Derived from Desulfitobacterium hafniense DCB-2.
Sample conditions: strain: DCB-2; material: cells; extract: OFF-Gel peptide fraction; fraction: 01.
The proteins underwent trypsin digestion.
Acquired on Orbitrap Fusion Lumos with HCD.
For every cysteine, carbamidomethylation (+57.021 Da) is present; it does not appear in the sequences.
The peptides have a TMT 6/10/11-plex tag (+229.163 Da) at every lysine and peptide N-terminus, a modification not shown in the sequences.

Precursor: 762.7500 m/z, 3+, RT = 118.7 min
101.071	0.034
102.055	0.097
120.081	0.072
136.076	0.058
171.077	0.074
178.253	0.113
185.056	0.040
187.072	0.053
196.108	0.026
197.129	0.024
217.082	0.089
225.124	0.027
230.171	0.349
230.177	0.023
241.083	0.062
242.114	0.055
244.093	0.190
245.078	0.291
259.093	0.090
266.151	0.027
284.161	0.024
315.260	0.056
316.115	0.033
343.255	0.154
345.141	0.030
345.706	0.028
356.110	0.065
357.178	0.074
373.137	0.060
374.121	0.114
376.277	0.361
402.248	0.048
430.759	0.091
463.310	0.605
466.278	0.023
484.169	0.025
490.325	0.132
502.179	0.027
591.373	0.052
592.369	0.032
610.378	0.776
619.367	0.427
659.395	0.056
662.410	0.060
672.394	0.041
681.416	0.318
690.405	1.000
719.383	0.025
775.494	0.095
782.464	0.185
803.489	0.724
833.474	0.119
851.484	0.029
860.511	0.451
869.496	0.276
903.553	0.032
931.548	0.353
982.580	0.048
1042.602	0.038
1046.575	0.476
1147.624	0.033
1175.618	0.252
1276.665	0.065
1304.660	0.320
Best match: LFEAIGADEELSTAFSK
Confidence in the match: 99%
Formula: C98[13C]8H166N20[15N]2O33 | Share of listed intensity explained: 90% | Bonds covered: 16 of 16 | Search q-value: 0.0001 | From protein: Nucleotidyl transferase AbiEii/AbiGii toxin family protein (Dhaf_4654, B8FXQ0) | Location: 268-284 | Neutral mass: 2285.228 Da | Residues whose order the peaks leave open: none
Matched peaks: {"376.277": "y1 +K", "463.310": "y2 +S", "610.378": "y3 +F", "681.416": "y4 +A", "782.464": "y5 +T", "869.496": "y6 +S", "982.580": "y7 +L", "343.255": "b1 +L", "490.325": "b2 +F", "619.367": "b3 +E", "690.405": "b4 +A", "803.489": "b5 +I", "860.511": "b6 +G", "931.548": "b7 +A", "1046.575": "b8 +D", "1175.618": "b9 +E", "1304.660": "b10 +E", "592.369": "y3-H2O", "851.484": "y6-H2O", "672.394": "b4-H2O", "315.260": "a1", "591.373": "a3", "662.410": "a4", "775.494": "a5", "903.553": "a7", "1147.624": "a9", "1276.665": "a10", "187.072": "internal AD", "217.082": "internal DE-CO", "241.083": "internal EE-H2O", "244.093": "internal GAD", "245.078": "internal DE", "259.093": "internal EE", "316.115": "internal ADE", "356.110": "internal DEE-H2O", "357.178": "internal IGAD", "373.137": "internal GADE", "374.121": "internal DEE", "102.055": "imm E", "120.081": "imm F", "230.171": "whole tag"}